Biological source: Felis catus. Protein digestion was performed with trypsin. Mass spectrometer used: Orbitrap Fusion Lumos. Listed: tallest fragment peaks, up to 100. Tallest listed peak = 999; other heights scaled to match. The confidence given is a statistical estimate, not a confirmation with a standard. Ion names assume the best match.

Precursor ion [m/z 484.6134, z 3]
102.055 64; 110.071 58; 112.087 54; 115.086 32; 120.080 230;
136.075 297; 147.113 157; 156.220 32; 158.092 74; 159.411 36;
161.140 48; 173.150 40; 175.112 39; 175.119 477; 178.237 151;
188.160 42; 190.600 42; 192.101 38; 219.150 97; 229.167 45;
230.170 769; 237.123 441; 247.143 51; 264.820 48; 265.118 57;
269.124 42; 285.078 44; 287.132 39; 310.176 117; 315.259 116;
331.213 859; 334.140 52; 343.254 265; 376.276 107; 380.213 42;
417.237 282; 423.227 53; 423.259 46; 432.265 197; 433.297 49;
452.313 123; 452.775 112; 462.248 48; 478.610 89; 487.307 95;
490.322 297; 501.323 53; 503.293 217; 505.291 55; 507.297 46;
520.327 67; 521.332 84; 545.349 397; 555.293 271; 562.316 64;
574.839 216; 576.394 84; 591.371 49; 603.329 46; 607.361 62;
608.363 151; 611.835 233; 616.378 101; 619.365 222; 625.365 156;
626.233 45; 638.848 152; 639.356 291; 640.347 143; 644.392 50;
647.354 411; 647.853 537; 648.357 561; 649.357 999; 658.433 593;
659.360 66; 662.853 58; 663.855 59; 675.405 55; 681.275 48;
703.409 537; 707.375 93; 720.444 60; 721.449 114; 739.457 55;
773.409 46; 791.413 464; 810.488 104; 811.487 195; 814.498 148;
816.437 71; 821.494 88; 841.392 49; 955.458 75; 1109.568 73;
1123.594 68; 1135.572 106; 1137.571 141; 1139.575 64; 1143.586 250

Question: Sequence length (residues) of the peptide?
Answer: It contains 8 residues.

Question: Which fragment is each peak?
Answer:
- 102.06: imm(E)
- 112.09: imm(R-NH3)
- 120.08: imm(F)
- 158.09: y1-NH3
- 175.12: y1
- 230.17: whole tag
- 287.13: y2-NH3
- 315.26: a1
- 331.21: y3++
- 334.14: int. FEG
- 343.25: b1
- 380.21: y4-NH3++
- 417.24: y5++
- 478.61: precursor-H2O+++
- 490.32: b2
- 555.29: y7++
- 574.84: b6++
- 591.37: a3
- 619.37: b3
- 639.36: b7++
- 644.39: y3-NH3
- 659.36: int. EGDK(+229.16)
- 773.41: b5-H2O
- 791.41: b5
- 816.44: y5-NH3
- 1109.57: y7

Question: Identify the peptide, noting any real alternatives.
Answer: (+229.16)-LFEGDK(+229.16)ER, probable

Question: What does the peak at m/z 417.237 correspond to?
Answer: The ion y5++ accounts for m/z 417.237: the last 5 residues (GDKER), charge 2+.

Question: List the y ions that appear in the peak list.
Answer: y1, y3, y5 and y7.